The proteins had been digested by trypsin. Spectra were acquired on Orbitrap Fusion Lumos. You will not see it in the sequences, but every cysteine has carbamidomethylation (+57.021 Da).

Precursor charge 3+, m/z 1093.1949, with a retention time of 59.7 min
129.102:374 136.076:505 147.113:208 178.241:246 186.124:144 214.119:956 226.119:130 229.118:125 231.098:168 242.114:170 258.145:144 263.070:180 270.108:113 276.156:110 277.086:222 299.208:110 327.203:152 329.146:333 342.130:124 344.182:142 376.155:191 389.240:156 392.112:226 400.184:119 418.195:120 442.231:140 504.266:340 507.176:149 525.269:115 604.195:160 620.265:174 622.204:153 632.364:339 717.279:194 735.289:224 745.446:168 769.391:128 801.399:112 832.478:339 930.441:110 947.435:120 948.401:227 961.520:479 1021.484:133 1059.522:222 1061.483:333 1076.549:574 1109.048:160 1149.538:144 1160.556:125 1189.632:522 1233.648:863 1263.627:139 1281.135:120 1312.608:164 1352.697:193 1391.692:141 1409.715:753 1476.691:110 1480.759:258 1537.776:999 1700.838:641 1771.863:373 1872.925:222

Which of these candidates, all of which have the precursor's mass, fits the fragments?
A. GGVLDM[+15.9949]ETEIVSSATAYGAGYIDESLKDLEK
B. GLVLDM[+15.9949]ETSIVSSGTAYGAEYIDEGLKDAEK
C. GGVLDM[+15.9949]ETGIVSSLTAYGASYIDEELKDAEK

A, peptide GGVLDM[+15.9949]ETEIVSSATAYGAGYIDESLKDLEK.

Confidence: high, 99%
Peak annotations: 129.102 = y1-H2O | 136.076 = Y immonium | 147.113 = y1 | 186.124 = a3 | 214.119 = b3 | 229.118 = internal LD | 231.098 = internal ET | 258.145 = y2-H2O | 263.070 = internal DM[+15.9949] | 276.156 = y2 | 277.086 = internal M[+15.9949]E | 299.208 = a4 | 327.203 = b4 | 344.182 = internal TEI | 376.155 = internal LDM[+15.9949] | 389.240 = y3 | 392.112 = internal DM[+15.9949]E | 442.231 = b5 | 504.266 = y4 | 507.176 = internal M[+15.9949]ETE | 525.269 = b6-CH4SO | 632.364 = y5 | 745.446 = y6 | 769.391 = y14++ | 832.478 = y7 | 948.401 = b9 | 961.520 = y8 | 1059.522 = y20++ | 1061.483 = b10 | 1076.549 = y9 | 1109.048 = y21++ | 1160.556 = b11 | 1189.632 = y10 | 1352.697 = y11 | 1409.715 = y12 | 1480.759 = y13 | 1537.776 = y14 | 1700.838 = y15 | 1771.863 = y16 | 1872.925 = y17